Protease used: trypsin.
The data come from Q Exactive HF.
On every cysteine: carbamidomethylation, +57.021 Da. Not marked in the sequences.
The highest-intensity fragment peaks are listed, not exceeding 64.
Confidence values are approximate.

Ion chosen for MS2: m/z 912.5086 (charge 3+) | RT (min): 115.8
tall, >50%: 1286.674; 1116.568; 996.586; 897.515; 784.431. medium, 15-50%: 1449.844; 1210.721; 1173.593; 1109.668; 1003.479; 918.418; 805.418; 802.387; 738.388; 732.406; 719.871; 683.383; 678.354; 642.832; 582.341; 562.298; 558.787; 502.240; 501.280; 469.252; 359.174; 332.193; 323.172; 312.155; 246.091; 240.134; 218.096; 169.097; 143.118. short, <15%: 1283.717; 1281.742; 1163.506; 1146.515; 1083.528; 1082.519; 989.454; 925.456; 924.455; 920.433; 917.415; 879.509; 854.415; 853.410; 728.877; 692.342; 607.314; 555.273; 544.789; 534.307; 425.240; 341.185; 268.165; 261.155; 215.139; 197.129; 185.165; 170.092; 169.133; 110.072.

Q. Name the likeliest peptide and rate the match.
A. GIPVDIHPTENLPAATLVLTTLHAGGK
Chance of being right: 99%
Close rivals: n/a

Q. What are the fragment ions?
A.
mz,ion
110.07,imm. H
143.12,a2+
169.10,int. PA
169.13,int. PV-CO
197.13,int. PV
215.14,int. TL
240.13,int. PAA
261.16,y3+
268.17,b3+
312.16,int. PVD
332.19,y4+
341.19,int. PAAT
425.24,int. IPVD
469.25,y5+
562.30,int. PVDIH
582.34,y6+
683.38,y7+
732.41,b7+
784.43,y8+
805.42,b16-NH3++
879.51,y9-H2O+
897.52,y9+
996.59,y10+
1109.67,y11+
1173.59,b11+
1210.72,y12+
1281.74,y13+
1286.67,b12+
1449.84,y15+

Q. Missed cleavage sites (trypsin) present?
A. None present.

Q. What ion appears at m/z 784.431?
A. m/z 784.431 corresponds to y8+, i.e. the last 8 residues (TTLHAGGK), charge 1+.

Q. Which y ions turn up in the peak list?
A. y3, y4, y5, y6, y7, y8, y9, y10, y11, y12, y13 and y15.

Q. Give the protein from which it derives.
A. DNA gyrase subunit B (gyrB, A0AAI8QI99), residues 77 to 103.